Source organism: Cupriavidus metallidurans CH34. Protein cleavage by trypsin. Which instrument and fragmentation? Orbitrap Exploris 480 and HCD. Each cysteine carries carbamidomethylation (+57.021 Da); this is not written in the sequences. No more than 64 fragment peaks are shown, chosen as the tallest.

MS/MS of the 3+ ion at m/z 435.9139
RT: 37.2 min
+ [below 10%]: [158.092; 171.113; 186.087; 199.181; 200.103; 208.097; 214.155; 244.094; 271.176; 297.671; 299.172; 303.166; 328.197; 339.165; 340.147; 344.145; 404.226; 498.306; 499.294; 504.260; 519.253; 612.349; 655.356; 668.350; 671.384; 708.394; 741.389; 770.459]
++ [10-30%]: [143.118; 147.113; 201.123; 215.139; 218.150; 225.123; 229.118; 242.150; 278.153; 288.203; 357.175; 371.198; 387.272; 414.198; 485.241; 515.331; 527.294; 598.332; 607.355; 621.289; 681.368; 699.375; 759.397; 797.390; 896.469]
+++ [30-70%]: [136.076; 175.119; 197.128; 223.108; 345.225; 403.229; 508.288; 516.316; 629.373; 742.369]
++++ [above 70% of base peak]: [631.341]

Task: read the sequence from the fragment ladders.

The precursor sits at m/z 435.9139 with charge 3+, so the neutral mass is 1304.720 Da.

The y ladder begins at 19.018 (water plus a proton) and is read from the C-terminus:
y1 175.119: +156.101 = R
y2 288.203: +113.084 = L/I
y3 345.225: +57.022 = G
y4 508.288: +163.063 = Y
y5 607.355: +99.067 = V
Mass difference, last y ion to MH+: 698.37 = an unread stretch

Reading the b ions from the N-terminus, with a proton (1.007) as the start:
b 527.294: +526.287 = an unread stretch
b 598.332: +71.038 = A
b 699.375: +101.043 = T

That gives <gap 526.287>ATVYGLR; these steps do not settle the rest. I and L are not distinguished.

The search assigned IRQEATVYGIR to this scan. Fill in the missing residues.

The gap of 526.287 is IRQE, calculated 526.286.
Peptide mass: 1304.720 Da (calculated).

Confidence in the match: 0.98
Ion assignments:
* 175.119 = y1
* 288.203 = y2
* 345.225 = y3
* 508.288 = y4
* 607.355 = y5
* 527.294 = b4
* 598.332 = b5
* 699.375 = b6
* 158.092 = y1-NH3
* 271.176 = y2-NH3
* 328.197 = y3-NH3
* 681.368 = b6-H2O
* 671.384 = a6
* 136.076 = Y immonium